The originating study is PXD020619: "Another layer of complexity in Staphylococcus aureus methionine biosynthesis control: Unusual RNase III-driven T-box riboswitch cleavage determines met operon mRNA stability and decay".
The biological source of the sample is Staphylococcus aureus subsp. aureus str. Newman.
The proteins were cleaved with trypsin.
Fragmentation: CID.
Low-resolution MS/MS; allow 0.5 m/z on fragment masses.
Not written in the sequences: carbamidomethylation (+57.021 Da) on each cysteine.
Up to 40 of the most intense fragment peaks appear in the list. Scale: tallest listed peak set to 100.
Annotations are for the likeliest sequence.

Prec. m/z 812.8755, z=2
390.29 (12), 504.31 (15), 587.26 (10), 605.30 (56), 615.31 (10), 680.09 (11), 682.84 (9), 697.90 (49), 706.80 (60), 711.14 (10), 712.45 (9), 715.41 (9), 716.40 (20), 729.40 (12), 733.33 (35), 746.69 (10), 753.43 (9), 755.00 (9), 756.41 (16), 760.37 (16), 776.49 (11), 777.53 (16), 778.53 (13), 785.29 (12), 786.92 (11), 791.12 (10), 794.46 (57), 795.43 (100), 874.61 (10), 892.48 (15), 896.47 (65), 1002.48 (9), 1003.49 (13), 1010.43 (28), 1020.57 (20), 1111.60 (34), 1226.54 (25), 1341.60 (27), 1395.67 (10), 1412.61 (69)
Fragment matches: 390.29 is y3, 504.31 is y4, 605.30 is y5, 733.33 is y6, 896.47 is y7, 1010.43 is y8, 1111.60 is y9, 1226.54 is y10, 1341.60 is y11, 1412.61 is y12, 706.80 is y12(2+), 756.41 is y13(2+), 615.31 is b6, 729.40 is b7, 892.48 is b8, 1020.57 is b9, 715.41 is y6-H2O, 716.40 is y6-NH3, 1395.67 is y12-NH3, 697.90 is y12-H2O(2+), 712.45 is b7-NH3, 1002.48 is b9-H2O, 1003.49 is b9-NH3, 587.26 is a6 or y5-H2O
Putative peptide: IVADDTNYQTNNEK [0.99]
Molecular formula: C67H105N19O28
Mass error: -0.7 ppm
Bond coverage: 11 of 13
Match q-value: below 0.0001
Protein match: Glutamate synthase, small subunit (gltD, A0A0H3K6D0)
Observed mass: 1623.736 Da